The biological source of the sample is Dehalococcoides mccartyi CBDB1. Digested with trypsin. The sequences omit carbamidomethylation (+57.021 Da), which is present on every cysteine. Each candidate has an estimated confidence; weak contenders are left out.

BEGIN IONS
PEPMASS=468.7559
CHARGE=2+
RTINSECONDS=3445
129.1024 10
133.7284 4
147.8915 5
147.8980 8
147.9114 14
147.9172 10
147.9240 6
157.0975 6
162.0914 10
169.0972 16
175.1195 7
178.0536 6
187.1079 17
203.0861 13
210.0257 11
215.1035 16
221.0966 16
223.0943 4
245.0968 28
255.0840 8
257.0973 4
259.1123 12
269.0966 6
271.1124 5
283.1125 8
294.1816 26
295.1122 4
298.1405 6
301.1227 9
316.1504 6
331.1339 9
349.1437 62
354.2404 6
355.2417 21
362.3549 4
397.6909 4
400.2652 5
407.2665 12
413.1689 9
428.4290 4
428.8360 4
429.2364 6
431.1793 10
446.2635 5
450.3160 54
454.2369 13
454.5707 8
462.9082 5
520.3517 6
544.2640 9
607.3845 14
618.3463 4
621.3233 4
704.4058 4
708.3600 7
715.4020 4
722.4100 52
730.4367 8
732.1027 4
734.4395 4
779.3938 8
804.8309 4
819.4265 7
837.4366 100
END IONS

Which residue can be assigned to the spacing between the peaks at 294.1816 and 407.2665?
The gap is 113.0849, which matches leucine or isoleucine (L/I), residue mass 113.0841.

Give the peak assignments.
294.1816	y2 +FK
407.2665	y3 +I
520.3517	y4 +L
607.3845	y5 +S
722.4100	y6 +D
837.4366	y7 +D
215.1035	b2 +VD
129.1024	y1-H2O
704.4058	y6-H2O
819.4265	y7-H2O
187.1079	a2
298.1405	internal DSL-H2O
316.1504	internal DSL
429.2364	internal DSLI
431.1793	internal DDSL

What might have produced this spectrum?
VDDSLIFK (0.99)